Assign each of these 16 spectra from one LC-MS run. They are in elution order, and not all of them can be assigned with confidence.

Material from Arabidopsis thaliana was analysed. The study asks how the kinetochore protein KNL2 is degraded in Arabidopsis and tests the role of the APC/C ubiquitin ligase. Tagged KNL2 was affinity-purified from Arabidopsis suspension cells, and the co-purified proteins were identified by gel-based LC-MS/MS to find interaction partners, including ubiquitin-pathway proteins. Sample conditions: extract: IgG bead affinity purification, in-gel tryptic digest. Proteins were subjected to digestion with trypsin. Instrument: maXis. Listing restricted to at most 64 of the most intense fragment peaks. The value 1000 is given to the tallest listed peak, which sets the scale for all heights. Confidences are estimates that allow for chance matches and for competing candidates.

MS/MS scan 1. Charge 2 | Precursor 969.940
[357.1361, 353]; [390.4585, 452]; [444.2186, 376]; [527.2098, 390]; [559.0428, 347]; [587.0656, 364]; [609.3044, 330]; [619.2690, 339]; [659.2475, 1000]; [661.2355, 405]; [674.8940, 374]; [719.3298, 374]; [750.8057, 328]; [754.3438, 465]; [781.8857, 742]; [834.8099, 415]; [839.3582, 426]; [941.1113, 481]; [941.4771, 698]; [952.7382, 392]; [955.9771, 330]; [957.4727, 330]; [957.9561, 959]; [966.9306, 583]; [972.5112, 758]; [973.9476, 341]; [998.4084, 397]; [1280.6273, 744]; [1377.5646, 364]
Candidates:
1) ELEISHC(cam)EGYFRENR - 50%
Explained peaks:
941.4771 y7
998.4084 b8

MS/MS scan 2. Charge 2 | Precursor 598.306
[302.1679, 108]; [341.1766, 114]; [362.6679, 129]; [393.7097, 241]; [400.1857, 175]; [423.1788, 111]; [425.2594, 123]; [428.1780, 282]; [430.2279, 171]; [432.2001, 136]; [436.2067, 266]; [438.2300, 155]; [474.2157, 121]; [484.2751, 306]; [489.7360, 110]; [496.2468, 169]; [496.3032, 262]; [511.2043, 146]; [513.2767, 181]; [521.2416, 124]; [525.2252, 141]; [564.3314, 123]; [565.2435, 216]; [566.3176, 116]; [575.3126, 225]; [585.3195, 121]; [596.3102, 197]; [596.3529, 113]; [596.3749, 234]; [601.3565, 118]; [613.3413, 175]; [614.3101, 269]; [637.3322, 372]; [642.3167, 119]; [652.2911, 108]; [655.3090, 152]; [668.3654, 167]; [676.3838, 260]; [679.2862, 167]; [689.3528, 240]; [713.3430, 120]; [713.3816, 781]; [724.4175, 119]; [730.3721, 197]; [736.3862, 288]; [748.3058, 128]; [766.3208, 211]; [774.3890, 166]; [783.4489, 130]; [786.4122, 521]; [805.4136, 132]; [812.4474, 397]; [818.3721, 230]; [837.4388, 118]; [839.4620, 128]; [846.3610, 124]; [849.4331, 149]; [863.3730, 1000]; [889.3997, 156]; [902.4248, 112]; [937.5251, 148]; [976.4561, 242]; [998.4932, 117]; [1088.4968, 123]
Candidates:
1) EEVNEVAHLR - 50%
Explained peaks:
425.2594 y3
496.3032 y4
724.4175 y6
937.5251 y8

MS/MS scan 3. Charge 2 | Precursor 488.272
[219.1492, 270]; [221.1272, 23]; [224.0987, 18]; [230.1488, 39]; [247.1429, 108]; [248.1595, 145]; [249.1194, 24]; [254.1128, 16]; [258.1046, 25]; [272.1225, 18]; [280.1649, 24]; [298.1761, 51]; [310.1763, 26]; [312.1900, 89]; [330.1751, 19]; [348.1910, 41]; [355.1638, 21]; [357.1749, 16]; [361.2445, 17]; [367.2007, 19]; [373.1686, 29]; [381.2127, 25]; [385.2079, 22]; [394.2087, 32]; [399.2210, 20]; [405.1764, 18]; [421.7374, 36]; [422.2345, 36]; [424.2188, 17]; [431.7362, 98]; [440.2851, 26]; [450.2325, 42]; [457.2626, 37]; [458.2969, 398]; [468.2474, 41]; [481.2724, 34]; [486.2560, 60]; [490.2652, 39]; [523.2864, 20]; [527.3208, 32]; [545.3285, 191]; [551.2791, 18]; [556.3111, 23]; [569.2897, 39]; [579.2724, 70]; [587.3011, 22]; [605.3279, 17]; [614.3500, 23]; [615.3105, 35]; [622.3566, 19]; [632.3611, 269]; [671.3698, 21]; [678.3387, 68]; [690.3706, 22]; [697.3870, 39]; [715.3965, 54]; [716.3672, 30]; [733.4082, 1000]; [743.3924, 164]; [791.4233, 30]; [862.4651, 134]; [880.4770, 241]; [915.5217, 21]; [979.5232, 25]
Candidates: no peptide assigned

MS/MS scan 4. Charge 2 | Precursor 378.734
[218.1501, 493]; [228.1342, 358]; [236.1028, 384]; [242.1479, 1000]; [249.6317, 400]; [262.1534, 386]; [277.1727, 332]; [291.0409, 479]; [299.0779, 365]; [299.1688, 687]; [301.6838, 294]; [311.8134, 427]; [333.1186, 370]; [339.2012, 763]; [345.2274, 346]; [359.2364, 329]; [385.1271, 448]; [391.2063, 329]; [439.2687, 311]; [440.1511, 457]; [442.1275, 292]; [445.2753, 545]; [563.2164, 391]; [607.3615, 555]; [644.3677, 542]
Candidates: no confident match

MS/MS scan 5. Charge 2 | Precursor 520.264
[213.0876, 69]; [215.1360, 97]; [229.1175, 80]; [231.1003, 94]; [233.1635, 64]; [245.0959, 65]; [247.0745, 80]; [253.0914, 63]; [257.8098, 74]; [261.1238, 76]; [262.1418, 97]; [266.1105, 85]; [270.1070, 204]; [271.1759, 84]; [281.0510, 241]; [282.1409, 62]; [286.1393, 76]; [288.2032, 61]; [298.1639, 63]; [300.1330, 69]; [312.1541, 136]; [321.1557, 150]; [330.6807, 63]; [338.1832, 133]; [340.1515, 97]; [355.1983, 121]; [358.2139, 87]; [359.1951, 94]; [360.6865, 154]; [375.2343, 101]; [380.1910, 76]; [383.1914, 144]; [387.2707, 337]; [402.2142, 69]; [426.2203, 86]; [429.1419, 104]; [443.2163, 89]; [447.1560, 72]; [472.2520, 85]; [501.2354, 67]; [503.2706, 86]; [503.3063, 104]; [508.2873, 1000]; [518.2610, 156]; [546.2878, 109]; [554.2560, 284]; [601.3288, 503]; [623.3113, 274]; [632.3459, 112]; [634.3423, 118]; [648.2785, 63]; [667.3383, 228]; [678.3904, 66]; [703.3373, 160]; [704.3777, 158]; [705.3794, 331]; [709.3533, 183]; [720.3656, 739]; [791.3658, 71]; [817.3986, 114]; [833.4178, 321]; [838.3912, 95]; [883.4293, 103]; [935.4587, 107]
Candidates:
1) GVYPDGLYR - 90%
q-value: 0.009
Explained peaks:
338.1832 y2
508.2873 y4
623.3113 y5
720.3656 y6
360.6865 y6²⁺
883.4293 y7
321.1557 y2-NH3
703.3373 y6-NH3
270.1070 PDG internal
286.1393 DGL internal
383.1914 PDGL internal

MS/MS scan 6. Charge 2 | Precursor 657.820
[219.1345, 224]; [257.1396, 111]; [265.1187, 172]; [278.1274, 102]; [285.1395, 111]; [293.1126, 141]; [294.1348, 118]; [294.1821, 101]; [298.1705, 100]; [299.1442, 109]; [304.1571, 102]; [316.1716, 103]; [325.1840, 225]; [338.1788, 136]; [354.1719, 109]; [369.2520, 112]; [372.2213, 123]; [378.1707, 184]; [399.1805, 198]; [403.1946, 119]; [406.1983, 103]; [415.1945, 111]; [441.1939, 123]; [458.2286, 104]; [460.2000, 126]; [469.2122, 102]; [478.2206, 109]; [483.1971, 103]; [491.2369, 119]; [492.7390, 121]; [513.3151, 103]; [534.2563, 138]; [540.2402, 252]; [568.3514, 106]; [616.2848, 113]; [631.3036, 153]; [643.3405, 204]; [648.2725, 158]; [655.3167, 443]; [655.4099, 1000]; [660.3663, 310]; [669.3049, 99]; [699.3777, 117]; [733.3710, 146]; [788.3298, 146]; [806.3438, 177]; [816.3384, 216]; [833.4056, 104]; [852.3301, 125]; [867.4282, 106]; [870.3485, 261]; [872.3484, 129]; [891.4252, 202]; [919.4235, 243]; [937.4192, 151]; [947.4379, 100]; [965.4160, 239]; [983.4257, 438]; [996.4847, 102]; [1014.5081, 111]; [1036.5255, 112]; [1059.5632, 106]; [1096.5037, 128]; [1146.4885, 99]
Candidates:
1) GGPESM(ox)HASIISI - 55%
Explained peaks:
219.1345 y2
870.3485 b9
983.4257 b10
1096.5037 b11
648.2725 b7-CH4SO
806.3438 b9-CH4SO
852.3301 b9-H2O
919.4235 b10-CH4SO
965.4160 b10-H2O

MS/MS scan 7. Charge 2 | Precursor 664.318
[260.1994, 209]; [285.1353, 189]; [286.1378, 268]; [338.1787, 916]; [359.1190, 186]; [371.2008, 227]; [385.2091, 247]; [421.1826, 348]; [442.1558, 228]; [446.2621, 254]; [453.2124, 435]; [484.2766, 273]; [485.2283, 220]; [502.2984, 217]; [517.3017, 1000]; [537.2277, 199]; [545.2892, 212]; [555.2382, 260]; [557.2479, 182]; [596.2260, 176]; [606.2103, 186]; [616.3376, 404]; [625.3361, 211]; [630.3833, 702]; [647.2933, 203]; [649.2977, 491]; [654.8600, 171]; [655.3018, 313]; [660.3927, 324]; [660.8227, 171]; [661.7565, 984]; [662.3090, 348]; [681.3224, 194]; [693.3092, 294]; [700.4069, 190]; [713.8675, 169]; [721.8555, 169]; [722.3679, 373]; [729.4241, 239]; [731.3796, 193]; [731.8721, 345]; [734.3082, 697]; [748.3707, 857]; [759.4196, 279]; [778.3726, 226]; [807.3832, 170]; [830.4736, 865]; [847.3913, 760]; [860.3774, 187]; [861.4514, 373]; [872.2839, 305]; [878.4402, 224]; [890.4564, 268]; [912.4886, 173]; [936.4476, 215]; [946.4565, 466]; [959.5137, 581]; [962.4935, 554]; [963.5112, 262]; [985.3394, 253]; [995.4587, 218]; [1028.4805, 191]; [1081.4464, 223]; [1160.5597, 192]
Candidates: unknown

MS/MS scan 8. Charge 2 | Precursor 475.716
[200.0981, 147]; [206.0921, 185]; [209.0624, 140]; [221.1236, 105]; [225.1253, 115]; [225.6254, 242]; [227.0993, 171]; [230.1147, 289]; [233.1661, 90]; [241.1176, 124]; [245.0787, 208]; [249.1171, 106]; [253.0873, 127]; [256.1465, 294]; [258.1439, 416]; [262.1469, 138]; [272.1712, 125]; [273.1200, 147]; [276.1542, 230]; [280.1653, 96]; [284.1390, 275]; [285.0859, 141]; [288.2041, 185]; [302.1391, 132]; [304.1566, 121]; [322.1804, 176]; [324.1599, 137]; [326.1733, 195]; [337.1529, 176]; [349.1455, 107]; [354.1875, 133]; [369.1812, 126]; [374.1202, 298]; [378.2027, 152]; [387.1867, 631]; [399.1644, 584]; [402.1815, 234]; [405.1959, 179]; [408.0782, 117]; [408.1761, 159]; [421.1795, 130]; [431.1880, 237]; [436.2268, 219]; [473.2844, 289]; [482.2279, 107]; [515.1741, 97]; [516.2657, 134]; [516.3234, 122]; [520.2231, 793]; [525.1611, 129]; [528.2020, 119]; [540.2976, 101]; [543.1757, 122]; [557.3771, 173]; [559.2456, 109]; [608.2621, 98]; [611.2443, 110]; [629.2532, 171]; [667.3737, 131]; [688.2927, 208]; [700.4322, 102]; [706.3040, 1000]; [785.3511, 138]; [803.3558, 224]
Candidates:
1) FPWDEEK - 95%
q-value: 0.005
Explained peaks:
276.1542 y2
405.1959 y3
520.2231 y4
706.3040 y5
803.3558 y6
402.1815 y6²⁺
258.1439 y2-H2O
387.1867 y3-H2O
688.2927 y5-H2O
785.3511 y6-H2O
374.1202 DEE internal
399.1644 PWD internal

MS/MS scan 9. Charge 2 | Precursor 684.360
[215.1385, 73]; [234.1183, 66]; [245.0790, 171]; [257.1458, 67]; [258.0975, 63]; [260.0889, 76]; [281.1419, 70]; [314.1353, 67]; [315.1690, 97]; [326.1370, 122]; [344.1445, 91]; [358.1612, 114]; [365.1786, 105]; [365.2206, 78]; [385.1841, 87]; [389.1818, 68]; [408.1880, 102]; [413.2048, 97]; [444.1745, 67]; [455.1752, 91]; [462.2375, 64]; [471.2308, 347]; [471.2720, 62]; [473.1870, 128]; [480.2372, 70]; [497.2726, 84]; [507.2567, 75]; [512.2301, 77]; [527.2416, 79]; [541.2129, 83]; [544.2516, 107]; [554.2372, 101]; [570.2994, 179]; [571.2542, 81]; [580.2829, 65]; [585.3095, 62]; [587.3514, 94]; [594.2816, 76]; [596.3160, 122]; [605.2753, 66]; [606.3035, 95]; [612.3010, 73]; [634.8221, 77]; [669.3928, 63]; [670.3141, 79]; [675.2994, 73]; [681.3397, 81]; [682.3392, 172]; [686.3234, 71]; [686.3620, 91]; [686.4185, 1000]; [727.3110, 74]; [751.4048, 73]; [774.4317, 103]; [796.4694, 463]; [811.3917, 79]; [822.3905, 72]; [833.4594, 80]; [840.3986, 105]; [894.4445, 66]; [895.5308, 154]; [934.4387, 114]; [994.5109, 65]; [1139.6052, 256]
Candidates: no peptide assigned

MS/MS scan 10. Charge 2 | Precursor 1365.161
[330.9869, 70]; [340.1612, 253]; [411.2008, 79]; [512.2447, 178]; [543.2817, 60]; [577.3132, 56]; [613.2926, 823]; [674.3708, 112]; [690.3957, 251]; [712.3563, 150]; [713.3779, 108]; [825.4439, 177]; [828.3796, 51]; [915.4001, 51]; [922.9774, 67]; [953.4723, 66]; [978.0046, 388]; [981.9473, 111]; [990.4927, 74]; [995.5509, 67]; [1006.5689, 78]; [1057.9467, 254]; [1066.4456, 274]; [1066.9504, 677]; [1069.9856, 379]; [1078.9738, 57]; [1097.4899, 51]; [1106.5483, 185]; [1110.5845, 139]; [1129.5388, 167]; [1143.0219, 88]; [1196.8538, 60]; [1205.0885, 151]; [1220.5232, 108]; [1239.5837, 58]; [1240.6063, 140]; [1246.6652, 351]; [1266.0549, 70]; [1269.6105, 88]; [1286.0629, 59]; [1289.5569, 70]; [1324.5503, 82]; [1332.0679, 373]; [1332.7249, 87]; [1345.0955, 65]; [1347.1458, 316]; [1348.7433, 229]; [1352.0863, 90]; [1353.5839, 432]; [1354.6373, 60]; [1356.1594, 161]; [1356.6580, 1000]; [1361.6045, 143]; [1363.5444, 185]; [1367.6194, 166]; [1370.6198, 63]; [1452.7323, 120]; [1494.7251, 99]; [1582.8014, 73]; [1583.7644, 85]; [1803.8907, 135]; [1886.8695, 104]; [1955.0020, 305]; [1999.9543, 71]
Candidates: unidentified

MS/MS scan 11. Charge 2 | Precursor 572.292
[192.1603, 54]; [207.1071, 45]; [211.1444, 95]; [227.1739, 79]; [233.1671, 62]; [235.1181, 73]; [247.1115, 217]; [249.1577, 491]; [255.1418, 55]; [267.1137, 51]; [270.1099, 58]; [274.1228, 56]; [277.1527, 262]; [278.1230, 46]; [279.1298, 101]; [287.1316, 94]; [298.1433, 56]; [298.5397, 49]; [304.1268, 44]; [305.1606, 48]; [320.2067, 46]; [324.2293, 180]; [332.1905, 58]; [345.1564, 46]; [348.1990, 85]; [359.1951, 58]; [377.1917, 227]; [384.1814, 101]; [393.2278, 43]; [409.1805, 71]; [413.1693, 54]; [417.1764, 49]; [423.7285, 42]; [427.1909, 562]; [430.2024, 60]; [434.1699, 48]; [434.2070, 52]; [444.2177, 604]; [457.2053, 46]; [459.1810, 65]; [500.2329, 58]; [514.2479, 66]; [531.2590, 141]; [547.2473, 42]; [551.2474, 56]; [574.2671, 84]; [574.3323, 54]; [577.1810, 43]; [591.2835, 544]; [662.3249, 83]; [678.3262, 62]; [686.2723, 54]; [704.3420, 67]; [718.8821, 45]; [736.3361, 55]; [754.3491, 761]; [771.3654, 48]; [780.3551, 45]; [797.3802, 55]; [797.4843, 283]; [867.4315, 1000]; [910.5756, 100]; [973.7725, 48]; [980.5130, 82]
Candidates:
1) YLLYFPGDR - 80%
Explained peaks:
444.2177 y4
591.2835 y5
754.3491 y6
867.4315 y7
980.5130 y8
277.1527 b2
427.1909 y4-NH3
736.3361 y6-H2O
249.1577 a2
227.1739 LL internal
417.1764 FPGD internal

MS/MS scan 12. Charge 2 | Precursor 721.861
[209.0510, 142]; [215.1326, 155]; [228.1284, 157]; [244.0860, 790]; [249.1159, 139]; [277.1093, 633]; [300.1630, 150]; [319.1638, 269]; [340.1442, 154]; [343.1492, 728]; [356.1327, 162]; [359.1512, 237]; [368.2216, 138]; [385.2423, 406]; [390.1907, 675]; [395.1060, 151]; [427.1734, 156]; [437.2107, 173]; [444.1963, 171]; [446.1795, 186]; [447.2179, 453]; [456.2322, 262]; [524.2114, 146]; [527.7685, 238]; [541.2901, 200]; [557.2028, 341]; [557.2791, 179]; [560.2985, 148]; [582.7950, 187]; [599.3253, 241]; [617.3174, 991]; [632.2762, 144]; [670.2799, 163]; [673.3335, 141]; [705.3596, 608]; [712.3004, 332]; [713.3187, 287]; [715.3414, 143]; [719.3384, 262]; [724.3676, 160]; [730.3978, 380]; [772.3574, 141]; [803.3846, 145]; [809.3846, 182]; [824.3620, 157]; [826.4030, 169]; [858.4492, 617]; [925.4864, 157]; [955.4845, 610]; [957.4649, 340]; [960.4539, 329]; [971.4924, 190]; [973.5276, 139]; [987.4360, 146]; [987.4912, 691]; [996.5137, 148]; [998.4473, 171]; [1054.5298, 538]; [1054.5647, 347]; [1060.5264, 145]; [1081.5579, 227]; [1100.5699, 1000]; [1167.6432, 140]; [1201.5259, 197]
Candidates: no reliable match

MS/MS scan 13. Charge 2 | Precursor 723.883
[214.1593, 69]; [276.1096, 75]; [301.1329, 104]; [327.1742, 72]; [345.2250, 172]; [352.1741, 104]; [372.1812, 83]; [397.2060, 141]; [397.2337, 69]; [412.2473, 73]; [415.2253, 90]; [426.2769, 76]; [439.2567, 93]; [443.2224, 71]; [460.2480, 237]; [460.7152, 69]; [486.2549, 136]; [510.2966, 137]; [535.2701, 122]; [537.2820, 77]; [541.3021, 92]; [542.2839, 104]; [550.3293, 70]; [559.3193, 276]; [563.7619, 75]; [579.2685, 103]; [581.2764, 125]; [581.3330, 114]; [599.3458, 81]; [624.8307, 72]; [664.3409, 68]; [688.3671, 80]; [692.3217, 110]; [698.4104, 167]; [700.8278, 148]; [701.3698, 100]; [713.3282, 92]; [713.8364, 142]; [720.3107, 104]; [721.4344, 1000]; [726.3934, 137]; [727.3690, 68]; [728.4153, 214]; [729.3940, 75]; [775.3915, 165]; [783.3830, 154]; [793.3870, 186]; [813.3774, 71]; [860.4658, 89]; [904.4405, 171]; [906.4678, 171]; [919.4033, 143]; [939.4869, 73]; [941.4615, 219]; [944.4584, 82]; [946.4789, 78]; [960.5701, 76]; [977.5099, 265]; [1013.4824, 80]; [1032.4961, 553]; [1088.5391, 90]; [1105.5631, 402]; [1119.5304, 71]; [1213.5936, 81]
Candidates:
1) DLIQALTNAC(cam)SLK - 80%
Explained peaks:
793.3870 y7
906.4678 y8
977.5099 y9
1105.5631 y10
541.3021 b5
775.3915 y7-H2O
1088.5391 y10-NH3

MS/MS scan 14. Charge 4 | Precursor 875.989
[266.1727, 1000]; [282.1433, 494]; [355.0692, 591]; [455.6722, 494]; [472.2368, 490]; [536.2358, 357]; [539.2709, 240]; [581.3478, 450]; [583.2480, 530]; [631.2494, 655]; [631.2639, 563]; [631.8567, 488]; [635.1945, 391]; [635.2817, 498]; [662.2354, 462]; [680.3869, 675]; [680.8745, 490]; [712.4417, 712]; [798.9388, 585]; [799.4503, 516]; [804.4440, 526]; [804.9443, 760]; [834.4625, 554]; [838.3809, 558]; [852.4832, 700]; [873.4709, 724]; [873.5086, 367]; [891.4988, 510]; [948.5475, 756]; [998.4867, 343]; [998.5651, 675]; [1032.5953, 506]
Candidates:
1) VFTSSPITKALDVFTLLASDGIYITLRGFLNK - 60%
Explained peaks:
948.5475 y8
798.9388 y14²⁺
834.4625 y15²⁺
680.3869 b13²⁺
804.4440 b15²⁺
852.4832 b16-NH3²⁺
804.9443 b15²⁺+i

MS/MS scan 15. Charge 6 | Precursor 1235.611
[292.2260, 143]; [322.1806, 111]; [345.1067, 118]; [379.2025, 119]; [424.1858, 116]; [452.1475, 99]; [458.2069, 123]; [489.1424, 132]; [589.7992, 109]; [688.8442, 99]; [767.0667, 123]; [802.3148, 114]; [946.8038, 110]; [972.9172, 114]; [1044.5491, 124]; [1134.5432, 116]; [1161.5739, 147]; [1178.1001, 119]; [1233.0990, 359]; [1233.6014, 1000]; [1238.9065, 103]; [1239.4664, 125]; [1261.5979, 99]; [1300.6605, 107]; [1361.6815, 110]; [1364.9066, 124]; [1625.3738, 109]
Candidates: unknown

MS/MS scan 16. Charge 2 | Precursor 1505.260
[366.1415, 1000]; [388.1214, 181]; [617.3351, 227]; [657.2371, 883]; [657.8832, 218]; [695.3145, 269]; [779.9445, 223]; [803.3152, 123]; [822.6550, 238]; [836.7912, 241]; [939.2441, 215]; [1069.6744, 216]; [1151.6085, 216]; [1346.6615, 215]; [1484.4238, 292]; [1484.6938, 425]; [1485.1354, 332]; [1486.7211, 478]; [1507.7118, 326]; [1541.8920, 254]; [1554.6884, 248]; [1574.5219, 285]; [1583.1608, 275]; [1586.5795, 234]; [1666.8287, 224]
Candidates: no peptide assigned